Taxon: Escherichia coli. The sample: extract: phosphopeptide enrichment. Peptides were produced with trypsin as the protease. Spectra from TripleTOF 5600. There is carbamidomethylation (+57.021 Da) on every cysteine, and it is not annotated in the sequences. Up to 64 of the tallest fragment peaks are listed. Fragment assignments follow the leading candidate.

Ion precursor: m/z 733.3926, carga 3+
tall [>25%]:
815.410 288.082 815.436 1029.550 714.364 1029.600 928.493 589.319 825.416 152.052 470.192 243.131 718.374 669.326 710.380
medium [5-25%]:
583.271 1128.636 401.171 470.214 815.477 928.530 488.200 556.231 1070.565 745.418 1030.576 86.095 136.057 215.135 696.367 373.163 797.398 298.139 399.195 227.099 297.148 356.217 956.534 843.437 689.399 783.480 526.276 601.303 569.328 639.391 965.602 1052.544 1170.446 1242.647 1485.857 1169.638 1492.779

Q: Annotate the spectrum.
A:
589.319  y5
718.374  y6 +E
815.410  y7 +P
928.493  y8 +L
1029.550  y9 +T
1128.636  y10 +V
1242.647  y11 +N
288.082  b3 +DGD
401.171  b4 +I
488.200  b5 +S
714.364  b7 +IL
797.398  y7-H2O
470.192  b5-H2O
583.271  b6-H2O
696.367  b7-H2O
1052.544  b10-H2O
243.131  LE internal
298.139  PEA internal
356.217  ILE internal
86.095  Imm-L/I

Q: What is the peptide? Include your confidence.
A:
- DGDISILELNVTLPEAEELK 0.99

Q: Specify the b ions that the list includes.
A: b3, b4, b5 and b7.

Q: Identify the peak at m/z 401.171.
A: m/z 401.171 represents b4, namely the first 4 residues (DGDI), charge 1+.

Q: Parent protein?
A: Cell division topological specificity factor (minE, P0A736), residues 69 to 88.